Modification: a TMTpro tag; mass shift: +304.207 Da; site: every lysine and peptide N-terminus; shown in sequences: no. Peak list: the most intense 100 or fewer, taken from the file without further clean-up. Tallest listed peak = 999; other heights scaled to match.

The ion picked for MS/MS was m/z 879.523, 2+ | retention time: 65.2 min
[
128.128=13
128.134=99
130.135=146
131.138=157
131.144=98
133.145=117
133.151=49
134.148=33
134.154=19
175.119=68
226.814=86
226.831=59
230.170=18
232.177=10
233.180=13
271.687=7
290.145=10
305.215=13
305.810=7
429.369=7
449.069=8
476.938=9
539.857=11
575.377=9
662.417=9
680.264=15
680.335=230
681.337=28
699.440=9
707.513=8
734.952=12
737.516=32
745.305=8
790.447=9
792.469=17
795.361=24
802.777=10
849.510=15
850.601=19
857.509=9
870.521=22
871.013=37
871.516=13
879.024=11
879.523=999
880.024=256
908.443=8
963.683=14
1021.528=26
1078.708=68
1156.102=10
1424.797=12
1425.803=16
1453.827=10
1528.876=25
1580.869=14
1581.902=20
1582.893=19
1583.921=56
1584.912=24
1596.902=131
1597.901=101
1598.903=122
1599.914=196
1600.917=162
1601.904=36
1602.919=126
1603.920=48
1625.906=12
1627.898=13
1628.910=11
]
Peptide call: KLIDATFADR
Match confidence: 99%
Elemental formula: C67[13C]14H134N16[15N]4O22
Calculated mass: 1757.0333 Da
Matched intensity: 66%
Cleavages seen: 8 of 9
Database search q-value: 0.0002
Neutral mass: 1757.031 Da
Order not shown by the fragments: T6-F7
Matched peaks:
128.128: tag reporter
128.134: tag reporter
130.135: tag reporter
131.138: tag reporter
131.144: tag reporter
133.145: tag reporter
133.151: tag reporter
134.148: tag reporter
134.154: tag reporter
175.119: y1+
290.145: y2+
305.215: intact tag
575.377: b5++
680.335: y6+
681.337: y6+ M+1
699.440: b7++
734.952: b8++
737.516: b1+
792.469: b9++
795.361: y7+
850.601: b2+
870.521: p-H2O++
871.013: p-NH3++
871.516: p-NH3++ M+1
879.523: p++
880.024: p++ M+1
908.443: y8+
963.683: b3+
1021.528: y9+
1078.708: b4+
1583.921: b9+
1584.912: b9+ M+1

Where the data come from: The digestion used trypsin. Spectra were acquired on Orbitrap Fusion Lumos.